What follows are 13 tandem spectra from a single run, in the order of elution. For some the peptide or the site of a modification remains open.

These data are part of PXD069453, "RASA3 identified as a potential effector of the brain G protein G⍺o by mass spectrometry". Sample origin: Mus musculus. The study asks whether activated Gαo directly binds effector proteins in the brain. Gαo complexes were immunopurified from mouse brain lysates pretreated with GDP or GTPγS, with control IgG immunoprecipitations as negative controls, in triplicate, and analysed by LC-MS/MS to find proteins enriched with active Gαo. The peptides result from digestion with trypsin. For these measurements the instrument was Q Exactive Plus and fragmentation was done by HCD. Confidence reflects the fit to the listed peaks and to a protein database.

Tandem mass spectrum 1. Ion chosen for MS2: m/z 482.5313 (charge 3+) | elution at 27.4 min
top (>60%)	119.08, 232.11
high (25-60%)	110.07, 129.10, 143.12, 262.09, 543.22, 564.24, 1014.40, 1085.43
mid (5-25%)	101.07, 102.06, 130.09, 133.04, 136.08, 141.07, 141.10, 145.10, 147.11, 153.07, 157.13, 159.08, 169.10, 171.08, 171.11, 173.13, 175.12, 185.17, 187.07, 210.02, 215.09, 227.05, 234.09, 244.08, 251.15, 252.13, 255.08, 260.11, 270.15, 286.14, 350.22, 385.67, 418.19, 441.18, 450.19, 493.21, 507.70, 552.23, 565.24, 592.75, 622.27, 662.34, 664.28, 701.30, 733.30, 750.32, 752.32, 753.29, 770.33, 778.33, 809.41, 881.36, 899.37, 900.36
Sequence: TC[Carbamidomethyl]VADES[Dehydrated]HAGC[Carbamidomethyl]EK
Estimated probability: 0.90
Other candidates: -
PTMs: carbamidomethylation on C2, dehydration on S7 and carbamidomethylation on C11 | Elemental formula: C56H88N18O23S2 | Protein: Albumin (ALB, P02769) | Residues: 76-88 | Observed mass: 1444.572 Da
Explained peaks: 232.11 -> int. C[Carbamidomethyl]V-CO; 543.22 -> y10++; 262.09 -> b2; 129.10 -> y1-H2O; 1014.40 -> y9; 1085.43 -> y10; 564.24 -> y5; 110.07 -> H immonium; 143.12 -> int. VA-CO; 147.11 -> y1; 171.11 -> int. VA; 770.33 -> y7; 899.37 -> y8; 507.70 -> y9++; 130.09 -> y1-NH3; 493.21 -> y4; 133.04 -> C(cam) immonium; 187.07 -> int. AD; 260.11 -> int. C[Carbamidomethyl]V; 701.30 -> y6; 234.09 -> a2; 450.19 -> y8++; 592.75 -> y11++; 244.08 -> b2-H2O; 102.06 -> E immonium; 441.18 -> y8-H2O++; 286.14 -> int. VAD; 159.08 -> int. AD-CO; 385.67 -> y7++; 881.36 -> y8-H2O; 752.32 -> y7-H2O

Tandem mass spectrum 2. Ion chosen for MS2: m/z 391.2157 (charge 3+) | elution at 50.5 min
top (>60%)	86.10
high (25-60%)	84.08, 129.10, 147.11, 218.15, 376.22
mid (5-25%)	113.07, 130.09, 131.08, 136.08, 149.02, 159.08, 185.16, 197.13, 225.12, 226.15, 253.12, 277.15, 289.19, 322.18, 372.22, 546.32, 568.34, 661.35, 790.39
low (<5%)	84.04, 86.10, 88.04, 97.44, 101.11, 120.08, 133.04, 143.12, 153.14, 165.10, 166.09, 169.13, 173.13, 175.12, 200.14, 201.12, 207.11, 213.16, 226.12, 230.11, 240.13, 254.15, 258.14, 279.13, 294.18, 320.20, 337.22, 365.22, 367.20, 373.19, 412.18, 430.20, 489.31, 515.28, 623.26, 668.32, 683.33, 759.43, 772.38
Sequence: [Delta:H(2)C(2)]-NLKEDGISAAK
Estimated probability: 0.90
Other candidates: -
PTMs: an acetaldehyde adduct on the N-terminus | Protein: Guanine nucleotide-binding protein G(o) subunit alpha (Gnao1, P18872) | Residues: 22-32 | Observed mass: 1170.625 Da
Explained peaks: 86.10 -> L/I immonium; 376.22 -> y4; 84.08 -> K-NH3 immonium; 129.10 -> y1-H2O; 147.11 -> y1; 218.15 -> y2; 130.09 -> y1-NH3; 159.08 -> int. SA; 289.19 -> y3; 226.15 -> a2; 790.39 -> y8; 322.18 -> y7-H2O++; 131.08 -> int. SA-CO; 546.32 -> y6; 113.07 -> a1; 661.35 -> y7; 683.33 -> b6; 430.20 -> int. KEDG; 200.14 -> y2-H2O; 365.22 -> b3-NH3; 254.15 -> b2; 772.38 -> y8-H2O; 88.04 -> D immonium; 258.14 -> int. KE; 201.12 -> y2-NH3; 240.13 -> int. KE-H2O; 101.11 -> K immonium; 84.04 -> E-H2O immonium; 489.31 -> y5; 230.11 -> int. SAA

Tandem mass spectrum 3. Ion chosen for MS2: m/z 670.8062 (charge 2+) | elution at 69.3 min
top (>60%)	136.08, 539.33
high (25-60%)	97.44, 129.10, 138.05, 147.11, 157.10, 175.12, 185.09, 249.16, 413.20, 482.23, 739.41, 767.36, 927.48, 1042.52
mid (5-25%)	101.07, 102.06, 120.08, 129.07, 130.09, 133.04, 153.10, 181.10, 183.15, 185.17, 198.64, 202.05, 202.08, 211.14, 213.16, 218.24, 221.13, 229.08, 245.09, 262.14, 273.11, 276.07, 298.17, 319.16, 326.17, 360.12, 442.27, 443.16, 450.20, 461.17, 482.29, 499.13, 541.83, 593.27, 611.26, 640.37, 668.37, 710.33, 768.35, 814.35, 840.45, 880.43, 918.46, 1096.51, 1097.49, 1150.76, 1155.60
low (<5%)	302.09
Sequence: [Delta:H(2)C(2)]-AM[Oxidation]DTLGVEYGDK
Estimated probability: 0.90
Other candidates: -
PTMs: an acetaldehyde adduct on the N-terminus and oxidation on M2 | Protein: Guanine nucleotide-binding protein G(o) subunit alpha (Gnao1, P18872) | Residues: 87-98 | Observed mass: 1339.598 Da
Explained peaks: 136.08 -> Y immonium; 767.36 -> y7; 129.10 -> y1-H2O; 482.23 -> y4; 147.11 -> y1; 319.16 -> y3; 443.16 -> b4-H2O; 1096.51 -> y10; 360.12 -> b3; 880.43 -> y8; 245.09 -> b2; 611.26 -> y5; 181.10 -> b2-CH4SO; 461.17 -> b4; 130.09 -> y1-NH3; 262.14 -> y2; 710.33 -> y6; 102.06 -> E immonium

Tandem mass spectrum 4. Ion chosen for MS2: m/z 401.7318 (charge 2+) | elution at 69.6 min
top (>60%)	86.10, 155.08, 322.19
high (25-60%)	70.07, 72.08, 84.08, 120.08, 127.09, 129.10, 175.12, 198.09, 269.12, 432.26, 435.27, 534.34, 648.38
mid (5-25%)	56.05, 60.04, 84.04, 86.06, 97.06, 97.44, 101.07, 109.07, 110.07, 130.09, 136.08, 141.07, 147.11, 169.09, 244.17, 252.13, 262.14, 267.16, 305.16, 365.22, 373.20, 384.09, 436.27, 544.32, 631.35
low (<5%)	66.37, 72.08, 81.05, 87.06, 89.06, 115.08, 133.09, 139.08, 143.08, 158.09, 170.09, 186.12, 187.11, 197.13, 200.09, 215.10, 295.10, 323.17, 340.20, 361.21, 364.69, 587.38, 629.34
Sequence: [Delta:H(2)C(2)]-AGNVIFR
Estimated probability: 0.90
Other candidates: -
PTMs: an acetaldehyde adduct on the N-terminus | Protein: Succinyl-CoA:3-ketoacid coenzyme A transferase 1, mitochondrial (Oxct1, Q9D0K2) | Residues: 218-224 | Observed mass: 801.449 Da
Explained peaks: 86.10 -> L/I immonium; 322.19 -> y2; 155.08 -> b2; 175.12 -> y1; 435.27 -> y3; 127.09 -> a2; 72.08 -> V immonium; 269.12 -> b3; 70.07 -> a1; 534.34 -> y4; 648.38 -> y5; 120.08 -> F immonium; 305.16 -> y2-NH3; 631.35 -> y5-NH3; 158.09 -> y1-NH3; 87.06 -> N immonium

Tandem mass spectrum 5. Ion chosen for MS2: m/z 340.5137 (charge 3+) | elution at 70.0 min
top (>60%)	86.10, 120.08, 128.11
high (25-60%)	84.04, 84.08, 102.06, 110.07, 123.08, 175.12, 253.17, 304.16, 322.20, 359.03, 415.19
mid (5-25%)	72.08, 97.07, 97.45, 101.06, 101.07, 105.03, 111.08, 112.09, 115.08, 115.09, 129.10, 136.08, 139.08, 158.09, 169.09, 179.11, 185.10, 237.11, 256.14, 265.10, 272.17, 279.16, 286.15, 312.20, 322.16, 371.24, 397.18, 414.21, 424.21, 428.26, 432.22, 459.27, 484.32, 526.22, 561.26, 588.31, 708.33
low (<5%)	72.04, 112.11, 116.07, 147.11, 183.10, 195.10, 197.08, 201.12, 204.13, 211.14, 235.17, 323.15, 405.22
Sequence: [Acetyl]-LRFEQER
Estimated probability: 0.80
Other candidates: -
Observed mass: 1018.519 Da
Explained peaks: 120.08 -> F immonium; 86.10 -> L/I immonium; 128.11 -> a1; 175.12 -> y1; 84.04 -> E-H2O immonium; 415.19 -> y3-NH3; 102.06 -> E immonium; 304.16 -> y2; 432.22 -> y3; 112.09 -> R-NH3 immonium; 158.09 -> y1-NH3; 312.20 -> b2; 424.21 -> y6-NH3++; 101.07 -> Q immonium; 459.27 -> b3; 286.15 -> y2-H2O; 588.31 -> b4; 708.33 -> y5; 561.26 -> y4; 414.21 -> y3-H2O

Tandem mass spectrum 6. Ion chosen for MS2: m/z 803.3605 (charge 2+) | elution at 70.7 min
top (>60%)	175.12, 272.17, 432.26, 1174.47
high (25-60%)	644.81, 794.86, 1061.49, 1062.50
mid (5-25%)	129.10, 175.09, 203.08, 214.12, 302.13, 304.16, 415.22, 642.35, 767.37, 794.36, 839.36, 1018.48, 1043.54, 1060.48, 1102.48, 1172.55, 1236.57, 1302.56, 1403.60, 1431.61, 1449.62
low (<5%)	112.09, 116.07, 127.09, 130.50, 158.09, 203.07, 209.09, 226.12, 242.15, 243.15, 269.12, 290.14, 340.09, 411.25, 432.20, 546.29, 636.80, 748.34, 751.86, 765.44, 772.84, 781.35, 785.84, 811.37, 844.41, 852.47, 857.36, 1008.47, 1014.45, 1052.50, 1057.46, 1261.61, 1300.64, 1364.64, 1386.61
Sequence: unknown
Observed mass: 1604.706 Da

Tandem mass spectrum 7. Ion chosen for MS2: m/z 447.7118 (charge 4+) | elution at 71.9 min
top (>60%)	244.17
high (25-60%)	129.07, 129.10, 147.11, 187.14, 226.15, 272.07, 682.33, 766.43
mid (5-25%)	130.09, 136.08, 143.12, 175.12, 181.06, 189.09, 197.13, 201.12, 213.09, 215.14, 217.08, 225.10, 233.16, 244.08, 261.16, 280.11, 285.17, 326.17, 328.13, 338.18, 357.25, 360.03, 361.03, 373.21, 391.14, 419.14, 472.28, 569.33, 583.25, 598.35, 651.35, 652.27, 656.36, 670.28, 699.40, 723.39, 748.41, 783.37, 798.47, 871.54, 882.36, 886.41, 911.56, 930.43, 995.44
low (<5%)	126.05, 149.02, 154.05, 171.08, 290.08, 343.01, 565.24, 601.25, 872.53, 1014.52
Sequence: EC[Carbamidomethyl]FLSHKDDSPDLPK
Estimated probability: 0.99
Other candidates: -
PTMs: carbamidomethylation on C2 | Elemental formula: C77H118N20O27S | Protein: Albumin (ALB, P02769) | Residues: 124-138 | Observed mass: 1786.818 Da
Explained peaks: 244.17 -> y2; 272.07 -> b2-H2O; 129.10 -> y1-H2O; 226.15 -> y2-H2O; 147.11 -> y1; 569.33 -> y5; 472.28 -> y4; 419.14 -> b3-H2O; 357.25 -> y3; 130.09 -> y1-NH3; 326.17 -> int. PDL; 285.17 -> y5++; 338.18 -> int. LSH; 656.36 -> y6; 886.41 -> y8; 290.08 -> b2; 601.25 -> b10-H2O++

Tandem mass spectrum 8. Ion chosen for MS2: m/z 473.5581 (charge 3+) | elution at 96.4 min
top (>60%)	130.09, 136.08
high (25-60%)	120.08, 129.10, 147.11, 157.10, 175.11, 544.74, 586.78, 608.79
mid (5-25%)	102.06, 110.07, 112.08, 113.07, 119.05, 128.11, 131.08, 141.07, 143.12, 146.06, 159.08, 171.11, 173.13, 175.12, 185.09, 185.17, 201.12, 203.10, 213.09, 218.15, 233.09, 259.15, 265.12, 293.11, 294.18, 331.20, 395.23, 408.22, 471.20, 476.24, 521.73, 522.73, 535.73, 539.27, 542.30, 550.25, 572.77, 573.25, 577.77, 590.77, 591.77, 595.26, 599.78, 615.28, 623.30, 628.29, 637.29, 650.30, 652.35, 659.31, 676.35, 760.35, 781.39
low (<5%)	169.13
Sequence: TTGIVETHFTFK with a calcium ion in place of two protons (+37.947 Da) (unlocalised)
Estimated probability: 0.90
Other candidates: -
Observed mass: 1417.652 Da
Explained peaks: 130.09 -> y1-NH3; 175.11 -> a2; 129.10 -> y1-H2O; 120.08 -> F immonium; 608.79 -> y10++; 147.11 -> y1; 110.07 -> H immonium; 599.78 -> y10-H2O++; 203.10 -> b2; 659.31 -> y11++; 294.18 -> y2; 542.30 -> y4; 650.30 -> y11-H2O++; 185.09 -> b2-H2O; 395.23 -> y3

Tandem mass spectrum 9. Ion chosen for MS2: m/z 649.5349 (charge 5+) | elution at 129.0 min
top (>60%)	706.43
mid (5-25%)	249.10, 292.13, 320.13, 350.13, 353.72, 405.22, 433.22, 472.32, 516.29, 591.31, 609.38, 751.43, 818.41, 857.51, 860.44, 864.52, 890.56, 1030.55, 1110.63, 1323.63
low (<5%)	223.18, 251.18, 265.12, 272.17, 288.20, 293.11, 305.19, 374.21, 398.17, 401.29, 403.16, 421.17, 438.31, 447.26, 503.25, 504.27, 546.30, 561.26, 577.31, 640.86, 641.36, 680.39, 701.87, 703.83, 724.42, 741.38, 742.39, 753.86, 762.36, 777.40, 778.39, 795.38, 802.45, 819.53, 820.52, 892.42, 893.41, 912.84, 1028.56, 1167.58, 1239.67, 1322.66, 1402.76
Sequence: QGDTNTITNVFDTVM[Oxidation]RVHYPSALGHLAIR selected as M+1
Estimated probability: 0.30
Other candidates: -
Observed mass: 3242.638 Da (M+1 peak)
Explained peaks: 472.32 -> y4; 609.38 -> y5; 288.20 -> y2; 305.19 -> y5++

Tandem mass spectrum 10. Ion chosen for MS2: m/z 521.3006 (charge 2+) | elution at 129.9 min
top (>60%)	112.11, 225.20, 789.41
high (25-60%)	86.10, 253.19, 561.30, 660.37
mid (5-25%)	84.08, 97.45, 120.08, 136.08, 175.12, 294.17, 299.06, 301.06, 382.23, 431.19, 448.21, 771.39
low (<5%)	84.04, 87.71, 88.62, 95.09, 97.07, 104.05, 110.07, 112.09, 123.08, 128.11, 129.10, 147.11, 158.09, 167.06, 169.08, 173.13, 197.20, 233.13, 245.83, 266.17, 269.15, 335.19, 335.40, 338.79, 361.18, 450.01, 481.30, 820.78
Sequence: [Delta:H(2)C(2)]-LLEVLSGER
Estimated probability: 0.45
Other candidates: [Delta:H(2)C(2)]-LLEVISGER 0.45
Observed mass: 1040.587 Da
Explained peaks, taking the likeliest candidate: 225.20 -> a2; 789.41 -> y7; 112.11 -> a1; 86.10 -> L/I immonium; 253.19 -> b2; 660.37 -> y6; 561.30 -> y5; 382.23 -> b3; 448.21 -> y4; 175.12 -> y1; 771.39 -> y7-H2O; 431.19 -> y4-NH3; 481.30 -> b4; 158.09 -> y1-NH3; 84.04 -> E-H2O immonium; 361.18 -> y3; 112.09 -> R-NH3 immonium

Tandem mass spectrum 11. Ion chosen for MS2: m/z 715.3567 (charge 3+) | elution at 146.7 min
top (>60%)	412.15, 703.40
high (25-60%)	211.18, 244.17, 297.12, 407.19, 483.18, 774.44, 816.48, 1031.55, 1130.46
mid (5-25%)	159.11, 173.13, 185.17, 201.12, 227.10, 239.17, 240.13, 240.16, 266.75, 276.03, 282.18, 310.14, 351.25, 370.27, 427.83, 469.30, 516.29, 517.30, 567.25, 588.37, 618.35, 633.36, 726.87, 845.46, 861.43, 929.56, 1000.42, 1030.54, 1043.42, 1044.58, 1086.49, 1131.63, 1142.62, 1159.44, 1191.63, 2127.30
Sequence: Q[Ammonia-loss]GQDAIPPPDPGEQIFNLPK
Estimated probability: 0.15
Other candidates: QGQ[Ammonia-loss]DAIPPPDPGEQIFNLPK 0.15
Observed mass: 2143.048 Da
Explained peaks, taking the likeliest candidate: 412.15 -> b4; 483.18 -> b5; 244.17 -> y2; 407.19 -> int. PPPD; 297.12 -> b3; 282.18 -> int. AIP; 1142.62 -> y10; 310.14 -> int. PPD

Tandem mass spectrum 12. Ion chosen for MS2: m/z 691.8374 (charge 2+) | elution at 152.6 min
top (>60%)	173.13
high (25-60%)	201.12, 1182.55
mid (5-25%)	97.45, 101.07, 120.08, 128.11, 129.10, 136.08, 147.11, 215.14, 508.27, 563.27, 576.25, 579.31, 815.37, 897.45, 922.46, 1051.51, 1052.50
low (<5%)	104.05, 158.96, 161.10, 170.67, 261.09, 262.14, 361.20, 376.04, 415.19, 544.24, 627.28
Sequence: TVMEN[Ammonia-loss]FVAFVDK
Estimated probability: 0.70
Other candidates: -
Observed mass: 1381.660 Da
Explained peaks: 173.13 -> a2; 201.12 -> b2; 1182.55 -> y10; 120.08 -> F immonium; 147.11 -> y1; 508.27 -> y4; 129.10 -> y1-H2O; 579.31 -> y5; 922.46 -> y8; 1051.51 -> y9; 361.20 -> y3; 104.05 -> M immonium; 262.14 -> y2; 261.09 -> int. ME

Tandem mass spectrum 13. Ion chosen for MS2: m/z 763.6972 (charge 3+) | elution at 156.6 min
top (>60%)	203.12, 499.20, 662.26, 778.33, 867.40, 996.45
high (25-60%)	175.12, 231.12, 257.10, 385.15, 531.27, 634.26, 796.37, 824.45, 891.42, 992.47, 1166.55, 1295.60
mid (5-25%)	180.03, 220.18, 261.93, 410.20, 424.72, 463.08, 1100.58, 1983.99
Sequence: C[Pyro-carbamidomethyl]LQNYIPPQSLTLSC[Carbamidomethyl]PVC[Carbamidomethyl]R
Estimated probability: 0.75
Other candidates: -
Observed mass: 2288.070 Da
Explained peaks: 499.20 -> b4; 662.26 -> b5; 778.33 -> y6; 175.12 -> y1; 531.27 -> y4; 634.26 -> a5; 385.15 -> b3; 992.47 -> y8; 257.10 -> b2; 891.42 -> y7; 410.20 -> int. PPQS